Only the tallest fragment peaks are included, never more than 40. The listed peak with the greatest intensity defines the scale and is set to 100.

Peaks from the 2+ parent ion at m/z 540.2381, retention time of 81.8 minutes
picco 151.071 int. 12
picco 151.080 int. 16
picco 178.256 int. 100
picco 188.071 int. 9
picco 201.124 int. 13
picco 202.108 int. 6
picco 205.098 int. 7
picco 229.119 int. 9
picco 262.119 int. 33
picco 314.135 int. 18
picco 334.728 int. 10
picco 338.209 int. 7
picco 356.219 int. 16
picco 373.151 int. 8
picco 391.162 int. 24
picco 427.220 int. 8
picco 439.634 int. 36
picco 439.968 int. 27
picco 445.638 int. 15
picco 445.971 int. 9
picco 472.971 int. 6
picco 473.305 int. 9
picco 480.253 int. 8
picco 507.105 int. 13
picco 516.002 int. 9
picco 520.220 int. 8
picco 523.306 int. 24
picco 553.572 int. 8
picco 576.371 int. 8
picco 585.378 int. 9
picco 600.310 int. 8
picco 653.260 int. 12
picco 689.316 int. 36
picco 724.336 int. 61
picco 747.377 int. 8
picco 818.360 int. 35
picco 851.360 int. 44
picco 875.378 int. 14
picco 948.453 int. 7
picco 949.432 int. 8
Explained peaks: y1+ at 205.098; y2+ at 262.119; y3+ at 391.162; y5+ at 653.260; y7+ at 851.360; b2+ at 229.119; b4+ at 427.220; b6+ at 689.316; b7+ at 818.360; b8+ at 875.378; y3-H2O+ at 373.151; y4-H2O+ at 520.220; a2+ at 201.124; internal-PTD at 314.135
Putative peptide: DIPTDFEGW (confidence 0.99)
Elemental formula: C50H66N10O17
Theoretical neutral mass: 1078.4607 Da
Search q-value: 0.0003
From protein: Sphingolipid delta(4)-desaturase DES1 (DEGS1, O15121)
Species: Homo sapiens
Measured neutral mass: 1078.462 Da
Order not fixed by the main ion series: D1-I2, P3-T4, D5-F6
Probably mixed in: EIIPM(ox)FSNL/2 at m/z 540.28, with b3+ at 356.219; b5+ at 600.310; y6+ at 724.336; b6+ at 747.377; b8+ at 948.453

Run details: The sample was obtained from Homo sapiens. Sample conditions: material: brain tumor tissue; clinical group: medulloblastoma; extract: HLA class I immunoprecipitation (W6/32). No protease step here; the peptides were measured undigested. MS/MS on Orbitrap Fusion Lumos, fragmentation by CID.